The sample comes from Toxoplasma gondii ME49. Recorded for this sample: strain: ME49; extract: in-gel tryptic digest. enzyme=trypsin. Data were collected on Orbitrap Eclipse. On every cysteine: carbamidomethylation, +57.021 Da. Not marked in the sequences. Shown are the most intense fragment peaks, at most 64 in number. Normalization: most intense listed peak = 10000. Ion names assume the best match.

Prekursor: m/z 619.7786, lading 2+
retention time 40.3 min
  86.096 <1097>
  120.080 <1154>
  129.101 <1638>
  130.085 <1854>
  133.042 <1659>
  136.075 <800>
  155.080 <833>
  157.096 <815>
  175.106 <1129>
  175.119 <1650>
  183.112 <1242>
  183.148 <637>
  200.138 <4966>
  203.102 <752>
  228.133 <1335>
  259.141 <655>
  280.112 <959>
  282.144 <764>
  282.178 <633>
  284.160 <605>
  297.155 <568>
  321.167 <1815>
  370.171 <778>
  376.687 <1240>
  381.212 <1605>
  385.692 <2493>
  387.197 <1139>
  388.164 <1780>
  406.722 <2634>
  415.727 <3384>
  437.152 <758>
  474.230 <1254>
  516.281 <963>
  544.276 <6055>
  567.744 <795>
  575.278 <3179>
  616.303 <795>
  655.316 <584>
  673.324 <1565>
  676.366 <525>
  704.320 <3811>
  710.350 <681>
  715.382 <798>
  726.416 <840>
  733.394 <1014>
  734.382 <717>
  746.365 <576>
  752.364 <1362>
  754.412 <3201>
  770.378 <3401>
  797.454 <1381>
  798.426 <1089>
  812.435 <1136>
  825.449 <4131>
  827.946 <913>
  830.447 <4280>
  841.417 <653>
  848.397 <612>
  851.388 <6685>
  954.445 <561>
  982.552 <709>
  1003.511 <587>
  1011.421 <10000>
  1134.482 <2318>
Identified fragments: {"86.10": "imm. L/I", "120.08": "imm. F", "133.04": "imm. C(cam)", "175.12": "y1", "200.14": "a2", "228.13": "b2", "370.17": "y3-17", "387.20": "y3", "388.16": "b3", "474.23": "y4", "575.28": "y5", "704.32": "y6", "851.39": "y7", "1011.42": "y8"}
Proposed sequence: NLCFETSPDR
P(correct): 99%
Modified residues: only the fixed ones
Precursor error: +2.3 ppm
Explained intensity: 37%
Bond coverage: 7 of 9
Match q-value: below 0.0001
Protein: RNA recognition motif-containing protein (TGME49_270640, S8F4M6)
Residues: 11-20
Organism: Toxoplasma gondii
Residues whose order the peaks leave open: N1-L2, P8-D9